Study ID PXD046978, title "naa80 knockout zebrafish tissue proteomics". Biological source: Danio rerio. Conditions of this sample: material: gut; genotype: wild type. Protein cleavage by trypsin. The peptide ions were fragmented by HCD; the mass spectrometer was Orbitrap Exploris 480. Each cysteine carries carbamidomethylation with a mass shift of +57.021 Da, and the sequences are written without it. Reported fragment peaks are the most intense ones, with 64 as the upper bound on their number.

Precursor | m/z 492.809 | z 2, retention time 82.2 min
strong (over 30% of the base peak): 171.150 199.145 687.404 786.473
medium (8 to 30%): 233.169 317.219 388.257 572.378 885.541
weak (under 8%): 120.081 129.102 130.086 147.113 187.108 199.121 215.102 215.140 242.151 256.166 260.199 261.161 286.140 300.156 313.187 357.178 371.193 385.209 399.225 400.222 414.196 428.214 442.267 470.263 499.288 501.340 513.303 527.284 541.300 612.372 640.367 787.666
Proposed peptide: VVVDALAGLK [firm]
Modifications: none; Formula: C45H81N11O13; Theoretical neutral mass: 983.6015 Da; Matched intensity: 87%; Bond coverage: 9 of 9; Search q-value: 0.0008; Measured neutral mass: 983.603 Da
Explained peaks:
  129.10 y1-H2O
  130.09 y1-NH3
  147.11 y1
  171.15 a2
  187.11 int(VD-CO)
  199.15 b2
  215.10 int(VD)
  242.15 int(LAG)
  256.17 int(ALA)
  260.20 y2
  286.14 int(VDA)
  300.16 int(DAL)
  313.19 int(ALAG)
  317.22 y3
  371.19 int(DALA)
  385.21 int(VVDA)
  388.26 y4
  399.23 int(VDAL)
  501.34 y5
  572.38 y6
  687.40 y7
  786.47 y8
  885.54 y9